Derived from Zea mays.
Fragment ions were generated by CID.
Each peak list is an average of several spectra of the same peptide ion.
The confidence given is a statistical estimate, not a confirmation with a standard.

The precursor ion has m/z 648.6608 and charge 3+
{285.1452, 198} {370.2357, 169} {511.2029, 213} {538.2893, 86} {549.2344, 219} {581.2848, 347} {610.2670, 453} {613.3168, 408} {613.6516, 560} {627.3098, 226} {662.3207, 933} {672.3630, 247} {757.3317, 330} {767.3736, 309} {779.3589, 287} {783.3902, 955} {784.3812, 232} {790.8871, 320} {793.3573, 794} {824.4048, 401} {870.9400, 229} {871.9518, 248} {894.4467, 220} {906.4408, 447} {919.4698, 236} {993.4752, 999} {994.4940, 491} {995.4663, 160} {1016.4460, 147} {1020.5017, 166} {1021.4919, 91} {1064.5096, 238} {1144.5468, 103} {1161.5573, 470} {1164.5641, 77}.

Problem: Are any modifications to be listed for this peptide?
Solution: Yes, it is modified: carbamidomethylation on C17.

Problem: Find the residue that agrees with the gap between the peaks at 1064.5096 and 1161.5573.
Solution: The difference is 97.0477, which corresponds to proline (P), residue mass 97.0528.

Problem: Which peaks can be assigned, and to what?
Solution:
mz,ion
549.2344,y4
662.3207,y5 +L
793.3573,y6 +M
906.4408,y7 +L
993.4752,y8 +S
1064.5096,y9 +A
1161.5573,y10 +P
581.2848,y10 2+
783.3902,b9
1144.5468,y10-NH3
1020.5017,b12-H2O
1021.4919,b12-NH3
784.3812,b9 M+1
994.4940,y8 M+1

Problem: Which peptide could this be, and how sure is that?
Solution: VGGALADAQPASLMLQC[Carbamidomethyl]NK
Estimated confidence: 0.99

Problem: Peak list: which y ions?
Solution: y4, y5, y6, y7, y8, y9 and y10.

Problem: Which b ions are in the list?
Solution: b9.